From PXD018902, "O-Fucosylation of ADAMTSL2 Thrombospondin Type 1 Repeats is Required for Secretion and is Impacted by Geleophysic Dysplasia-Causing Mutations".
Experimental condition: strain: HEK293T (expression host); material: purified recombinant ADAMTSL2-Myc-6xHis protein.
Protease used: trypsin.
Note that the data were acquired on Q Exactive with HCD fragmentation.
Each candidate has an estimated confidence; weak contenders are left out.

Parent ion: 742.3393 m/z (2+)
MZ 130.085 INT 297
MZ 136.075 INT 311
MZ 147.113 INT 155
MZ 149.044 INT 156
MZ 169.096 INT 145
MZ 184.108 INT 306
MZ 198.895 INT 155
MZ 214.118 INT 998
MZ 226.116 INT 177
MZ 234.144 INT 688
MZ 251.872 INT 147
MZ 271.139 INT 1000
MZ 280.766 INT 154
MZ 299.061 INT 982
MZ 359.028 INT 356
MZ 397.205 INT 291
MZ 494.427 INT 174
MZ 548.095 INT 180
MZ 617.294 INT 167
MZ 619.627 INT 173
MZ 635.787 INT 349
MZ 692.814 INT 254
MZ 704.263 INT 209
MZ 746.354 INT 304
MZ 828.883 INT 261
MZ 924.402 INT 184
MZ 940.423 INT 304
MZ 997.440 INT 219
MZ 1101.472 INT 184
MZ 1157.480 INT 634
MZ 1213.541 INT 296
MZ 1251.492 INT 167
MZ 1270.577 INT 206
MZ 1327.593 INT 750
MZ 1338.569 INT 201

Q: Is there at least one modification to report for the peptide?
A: Yes. What should be reported: carbamidomethylation on C4 and carbamidomethylation on H6.

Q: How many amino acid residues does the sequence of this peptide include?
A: Length: 11 residues.

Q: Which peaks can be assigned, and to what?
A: y(1)-NH3 130.09, Y immonium 136.08, y(1) 147.11, b(2) 214.12, y(2) 234.14, y(3) 397.21, y(9)²⁺ 635.79, y(10)²⁺ 692.81, y(5) 746.35, b(7) 924.40, y(6) 940.42, y(7) 997.44, y(8) 1157.48, y(9) 1270.58

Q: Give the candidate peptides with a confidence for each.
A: VNLC(cam)GH(cam)WYYSK (confidence 90%)

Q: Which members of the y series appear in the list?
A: y1, y2, y3, y5, y6, y7, y8, y9 and y10.

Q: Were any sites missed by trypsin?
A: Zero missed sites.

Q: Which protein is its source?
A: ADAMTS-like protein 2 (Adamtsl2, Q7TSK7), residues 936 to 946.